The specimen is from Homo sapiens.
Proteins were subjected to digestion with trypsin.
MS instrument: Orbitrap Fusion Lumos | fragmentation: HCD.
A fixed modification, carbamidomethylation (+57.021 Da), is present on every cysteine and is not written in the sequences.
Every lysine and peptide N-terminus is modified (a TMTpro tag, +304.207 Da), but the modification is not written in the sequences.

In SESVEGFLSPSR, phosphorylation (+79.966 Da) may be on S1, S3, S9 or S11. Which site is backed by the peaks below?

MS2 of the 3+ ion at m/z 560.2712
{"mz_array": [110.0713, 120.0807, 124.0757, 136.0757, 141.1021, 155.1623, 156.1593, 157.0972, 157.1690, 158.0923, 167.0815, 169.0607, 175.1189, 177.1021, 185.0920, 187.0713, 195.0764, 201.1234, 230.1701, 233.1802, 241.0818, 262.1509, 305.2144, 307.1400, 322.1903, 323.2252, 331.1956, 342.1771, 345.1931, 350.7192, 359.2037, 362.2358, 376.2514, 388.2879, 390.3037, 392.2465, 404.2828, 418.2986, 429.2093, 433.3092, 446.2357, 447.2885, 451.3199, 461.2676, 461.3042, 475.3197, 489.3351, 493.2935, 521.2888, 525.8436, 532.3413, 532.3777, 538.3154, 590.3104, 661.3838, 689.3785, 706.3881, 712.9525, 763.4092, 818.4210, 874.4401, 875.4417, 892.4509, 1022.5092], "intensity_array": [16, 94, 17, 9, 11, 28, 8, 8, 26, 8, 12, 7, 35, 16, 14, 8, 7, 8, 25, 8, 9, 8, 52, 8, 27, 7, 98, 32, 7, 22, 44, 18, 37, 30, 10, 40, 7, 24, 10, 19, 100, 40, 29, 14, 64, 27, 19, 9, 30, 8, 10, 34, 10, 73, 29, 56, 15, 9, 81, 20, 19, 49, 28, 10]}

Placement on S3 fits b_1+ at 392.2465 and b_2+ at 521.2888; placement on S1 does not. A fit to y_4+ at 446.2357, y_7+ at 763.4092 and y_8+ at 892.4509 is obtained with S3 and not with S9. It is S3, and not S11, that fits y_3+ at 359.2037, y_4+ at 446.2357 and y_7+ at 763.4092. The peptide is SES[Phospho]VEGFLSPSR; the site is S3.

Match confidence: 99%
Annotated peaks: 446.2357 y_4+; 120.0807 Imm-F; 763.4092 y_7+; 590.3104 b_3-H3PO4+; 689.3785 b_4-H3PO4+; 305.2144 cleaved tag; 875.4417 b_6-H3PO4+; 359.2037 y_3+; 392.2465 b_1+; 175.1189 y_1+; 342.1771 y_3-NH3+; 521.2888 b_2+; 892.4509 y_8+; 818.4210 b_5-H3PO4+; 874.4401 y_8-H2O+; 706.3881 y_6+; 185.0920 int. SP; 167.0815 int. SP-H2O; 1022.5092 b_7-H3PO4+; 429.2093 y_4-NH3+; 493.2935 a_2+; 201.1234 int. LS; 158.0923 y_1-NH3+; 157.0972 int. SP-CO; 262.1509 y_2+; 187.0713 int. EG; 169.0607 int. EG-H2O